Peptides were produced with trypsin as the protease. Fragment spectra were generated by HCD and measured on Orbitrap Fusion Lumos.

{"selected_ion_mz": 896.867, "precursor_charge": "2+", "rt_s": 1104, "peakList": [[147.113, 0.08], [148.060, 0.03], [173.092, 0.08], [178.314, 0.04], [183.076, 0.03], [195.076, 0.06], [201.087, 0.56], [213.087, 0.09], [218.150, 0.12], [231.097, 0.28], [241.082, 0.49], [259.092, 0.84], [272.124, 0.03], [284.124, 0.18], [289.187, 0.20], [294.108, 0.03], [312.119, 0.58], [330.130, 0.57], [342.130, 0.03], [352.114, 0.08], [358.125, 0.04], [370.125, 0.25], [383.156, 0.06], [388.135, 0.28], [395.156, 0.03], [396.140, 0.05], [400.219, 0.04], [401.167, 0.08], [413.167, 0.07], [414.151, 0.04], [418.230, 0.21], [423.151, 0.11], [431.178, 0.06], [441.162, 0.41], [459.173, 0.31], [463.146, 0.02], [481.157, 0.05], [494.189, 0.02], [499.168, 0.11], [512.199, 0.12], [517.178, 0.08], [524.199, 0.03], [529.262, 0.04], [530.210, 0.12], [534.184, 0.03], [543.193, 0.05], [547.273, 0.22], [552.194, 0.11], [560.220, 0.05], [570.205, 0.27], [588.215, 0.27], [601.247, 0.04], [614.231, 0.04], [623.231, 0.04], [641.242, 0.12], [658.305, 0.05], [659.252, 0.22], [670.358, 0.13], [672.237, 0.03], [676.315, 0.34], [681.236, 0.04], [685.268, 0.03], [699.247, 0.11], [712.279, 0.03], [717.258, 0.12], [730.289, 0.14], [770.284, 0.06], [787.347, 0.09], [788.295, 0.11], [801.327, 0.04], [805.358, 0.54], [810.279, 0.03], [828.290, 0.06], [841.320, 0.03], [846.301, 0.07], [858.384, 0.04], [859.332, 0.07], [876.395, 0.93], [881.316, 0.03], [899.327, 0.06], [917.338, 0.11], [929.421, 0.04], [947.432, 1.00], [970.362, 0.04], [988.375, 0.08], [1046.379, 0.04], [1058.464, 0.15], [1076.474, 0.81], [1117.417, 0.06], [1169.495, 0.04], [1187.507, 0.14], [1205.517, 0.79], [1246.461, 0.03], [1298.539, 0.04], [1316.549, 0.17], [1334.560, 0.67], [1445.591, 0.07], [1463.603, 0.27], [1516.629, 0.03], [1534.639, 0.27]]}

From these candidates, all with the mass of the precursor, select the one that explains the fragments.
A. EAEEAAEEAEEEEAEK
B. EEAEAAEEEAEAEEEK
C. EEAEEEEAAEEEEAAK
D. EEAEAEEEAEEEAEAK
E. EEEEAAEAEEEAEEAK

Answer: C
b and y ion matches: 10 for A, 13 for B, 24 for C, 20 for D and 17 for E.

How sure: 0.99
Labelled peaks: 147.113 y(1) | 218.150 y(2) | 289.187 y(3) | 418.230 y(4) | 547.273 y(5) | 676.315 y(6) | 805.358 y(7) | 876.395 y(8) | 947.432 y(9) | 1076.474 y(10) | 1205.517 y(11) | 1334.560 y(12) | 1463.603 y(13) | 1534.639 y(14) | 259.092 b(2) | 330.130 b(3) | 459.173 b(4) | 588.215 b(5) | 717.258 b(6) | 846.301 b(7) | 917.338 b(8) | 988.375 b(9) | 1117.417 b(10) | 1246.461 b(11) | 400.219 y(4)-H2O | 529.262 y(5)-H2O | 658.305 y(6)-H2O | 787.347 y(7)-H2O | 858.384 y(8)-H2O | 929.421 y(9)-H2O | 1058.464 y(10)-H2O | 1187.507 y(11)-H2O | 1316.549 y(12)-H2O | 1445.591 y(13)-H2O | 1516.629 y(14)-H2O | 241.082 b(2)-H2O | 312.119 b(3)-H2O | 441.162 b(4)-H2O | 570.205 b(5)-H2O | 699.247 b(6)-H2O | 828.290 b(7)-H2O | 899.327 b(8)-H2O | 970.362 b(9)-H2O | 231.097 a(2) | 431.178 a(4) | 560.220 a(5) | 173.092 EA-CO internal | 183.076 EA-H2O internal | 201.087 EA internal | 272.124 EAA internal | 370.125 EEE-H2O internal | 388.135 EEE internal | 401.167 EEAA internal | 517.178 EEEE internal